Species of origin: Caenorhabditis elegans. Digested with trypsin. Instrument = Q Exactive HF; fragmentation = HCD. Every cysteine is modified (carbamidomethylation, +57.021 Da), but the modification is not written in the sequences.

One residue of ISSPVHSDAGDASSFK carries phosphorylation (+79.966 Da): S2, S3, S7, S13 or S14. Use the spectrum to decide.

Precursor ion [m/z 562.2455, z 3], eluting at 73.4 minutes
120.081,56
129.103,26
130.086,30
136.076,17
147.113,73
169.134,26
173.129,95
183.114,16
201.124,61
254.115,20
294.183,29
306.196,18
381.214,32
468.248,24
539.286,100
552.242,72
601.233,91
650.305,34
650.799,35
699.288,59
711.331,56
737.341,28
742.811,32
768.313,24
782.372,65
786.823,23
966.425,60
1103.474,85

Result: site S7, ISSPVHS(+79.97)DAGDASSFK. A modification at S7 accounts for y11++ at 601.233 and y13++ at 699.288, whereas one at S3 does not. Compatible with b2 at 201.124, y11++ at 601.233 and y13++ at 699.288: S7. Not compatible: S2. The modification must be on S7, not on S13, to fit y5 at 539.286, y7 at 711.331 and y8 at 782.372.

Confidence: 99%
Interpreted peaks: 147.113 (y1), 294.183 (y2), 381.214 (y3), 468.248 (y4), 539.286 (y5), 711.331 (y7), 782.372 (y8), 601.233 (y11++), 699.288 (y13++), 742.811 (y14++), 201.124 (b2), 129.103 (y1-H2O), 130.086 (y1-NH3), 966.425 (y10-H3PO4), 1103.474 (y11-H3PO4), 552.242 (y11-H3PO4++), 650.305 (y13-H3PO4++), 737.341 (y15-H3PO4++), 183.114 (b2-H2O), 173.129 (a2), 120.081 (Imm-F)